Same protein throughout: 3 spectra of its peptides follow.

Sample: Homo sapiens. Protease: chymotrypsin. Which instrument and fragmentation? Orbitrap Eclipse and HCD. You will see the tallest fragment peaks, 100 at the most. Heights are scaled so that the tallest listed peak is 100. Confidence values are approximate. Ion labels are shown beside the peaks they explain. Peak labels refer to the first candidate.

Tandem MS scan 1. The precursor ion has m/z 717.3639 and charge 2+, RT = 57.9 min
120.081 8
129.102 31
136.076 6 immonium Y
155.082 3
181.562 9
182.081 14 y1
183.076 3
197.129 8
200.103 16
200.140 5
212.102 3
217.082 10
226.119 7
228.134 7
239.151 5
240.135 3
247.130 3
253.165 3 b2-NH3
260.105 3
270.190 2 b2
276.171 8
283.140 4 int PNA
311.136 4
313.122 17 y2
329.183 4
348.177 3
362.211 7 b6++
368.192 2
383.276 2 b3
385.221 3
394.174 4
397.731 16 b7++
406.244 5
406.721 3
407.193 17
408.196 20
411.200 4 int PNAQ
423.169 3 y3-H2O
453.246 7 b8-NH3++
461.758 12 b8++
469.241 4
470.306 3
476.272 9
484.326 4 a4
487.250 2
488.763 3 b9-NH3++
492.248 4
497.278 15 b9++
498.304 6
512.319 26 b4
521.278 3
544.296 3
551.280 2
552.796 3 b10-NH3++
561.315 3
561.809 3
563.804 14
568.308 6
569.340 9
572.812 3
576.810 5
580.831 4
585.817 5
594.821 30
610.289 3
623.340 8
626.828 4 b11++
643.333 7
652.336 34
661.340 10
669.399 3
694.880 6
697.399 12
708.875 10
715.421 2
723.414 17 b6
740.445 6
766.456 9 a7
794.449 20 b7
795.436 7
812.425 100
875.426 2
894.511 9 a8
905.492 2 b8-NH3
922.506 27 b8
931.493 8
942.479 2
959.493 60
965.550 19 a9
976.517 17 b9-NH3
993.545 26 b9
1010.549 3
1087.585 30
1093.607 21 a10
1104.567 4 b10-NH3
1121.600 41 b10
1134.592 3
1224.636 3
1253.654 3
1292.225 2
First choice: LRLEPNAQAQMY
Estimated confidence: very strong

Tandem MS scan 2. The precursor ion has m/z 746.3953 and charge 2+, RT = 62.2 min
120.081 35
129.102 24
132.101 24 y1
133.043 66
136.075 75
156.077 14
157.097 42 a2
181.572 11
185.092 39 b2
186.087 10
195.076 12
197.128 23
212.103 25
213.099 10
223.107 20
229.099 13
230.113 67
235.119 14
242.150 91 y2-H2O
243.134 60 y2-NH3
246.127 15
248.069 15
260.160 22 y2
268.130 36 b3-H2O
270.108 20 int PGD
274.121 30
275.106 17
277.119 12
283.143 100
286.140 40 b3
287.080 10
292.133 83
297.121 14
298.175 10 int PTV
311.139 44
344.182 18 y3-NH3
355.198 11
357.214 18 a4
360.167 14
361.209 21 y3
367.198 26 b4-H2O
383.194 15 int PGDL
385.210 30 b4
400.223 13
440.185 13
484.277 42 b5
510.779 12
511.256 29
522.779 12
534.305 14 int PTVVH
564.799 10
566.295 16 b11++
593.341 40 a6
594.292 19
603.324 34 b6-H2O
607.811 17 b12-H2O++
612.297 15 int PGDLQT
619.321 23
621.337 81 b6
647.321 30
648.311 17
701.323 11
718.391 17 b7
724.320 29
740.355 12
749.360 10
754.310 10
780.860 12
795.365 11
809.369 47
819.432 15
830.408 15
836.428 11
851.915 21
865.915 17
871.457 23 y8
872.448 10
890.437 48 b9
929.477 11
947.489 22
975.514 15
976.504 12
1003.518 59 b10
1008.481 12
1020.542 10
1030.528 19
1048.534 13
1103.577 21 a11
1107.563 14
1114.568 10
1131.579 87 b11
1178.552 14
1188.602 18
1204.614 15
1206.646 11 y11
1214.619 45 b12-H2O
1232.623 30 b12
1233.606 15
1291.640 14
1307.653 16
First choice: SPTVVHPGDLQTQL
Estimated confidence: very strong

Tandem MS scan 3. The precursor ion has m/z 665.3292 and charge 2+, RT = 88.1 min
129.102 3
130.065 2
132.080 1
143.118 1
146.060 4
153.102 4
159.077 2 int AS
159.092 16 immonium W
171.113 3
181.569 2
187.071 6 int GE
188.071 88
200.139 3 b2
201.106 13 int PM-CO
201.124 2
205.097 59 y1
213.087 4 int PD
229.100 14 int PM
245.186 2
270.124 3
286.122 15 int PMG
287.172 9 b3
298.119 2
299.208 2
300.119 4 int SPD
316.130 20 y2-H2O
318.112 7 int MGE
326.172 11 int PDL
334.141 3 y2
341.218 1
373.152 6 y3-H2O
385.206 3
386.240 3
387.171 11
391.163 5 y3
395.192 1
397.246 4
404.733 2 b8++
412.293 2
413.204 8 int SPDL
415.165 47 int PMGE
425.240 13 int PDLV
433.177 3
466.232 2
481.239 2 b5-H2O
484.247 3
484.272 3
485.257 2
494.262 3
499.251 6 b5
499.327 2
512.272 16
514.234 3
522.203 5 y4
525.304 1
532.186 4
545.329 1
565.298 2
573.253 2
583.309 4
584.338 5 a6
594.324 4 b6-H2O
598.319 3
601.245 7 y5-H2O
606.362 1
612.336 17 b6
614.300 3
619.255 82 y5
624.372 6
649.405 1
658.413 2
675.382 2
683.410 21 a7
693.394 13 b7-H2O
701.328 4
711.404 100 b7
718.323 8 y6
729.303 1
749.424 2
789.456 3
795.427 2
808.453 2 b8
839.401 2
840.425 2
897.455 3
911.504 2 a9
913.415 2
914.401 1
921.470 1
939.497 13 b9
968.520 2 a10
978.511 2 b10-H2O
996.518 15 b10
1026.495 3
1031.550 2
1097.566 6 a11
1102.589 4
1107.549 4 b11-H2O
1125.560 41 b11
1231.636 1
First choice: KASPDLVPMGEW
Estimated confidence: very strong

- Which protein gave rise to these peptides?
  AP-2 complex subunit alpha-1 (AP2A1, O95782).

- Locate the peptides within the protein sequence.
  KASPDLVPMGEW (177-188), SPTVVHPGDLQTQL (792-805), LRLEPNAQAQMY (943-954).

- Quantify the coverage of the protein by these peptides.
  The sequence coverage is 38 of 977 residues, equal to 4%.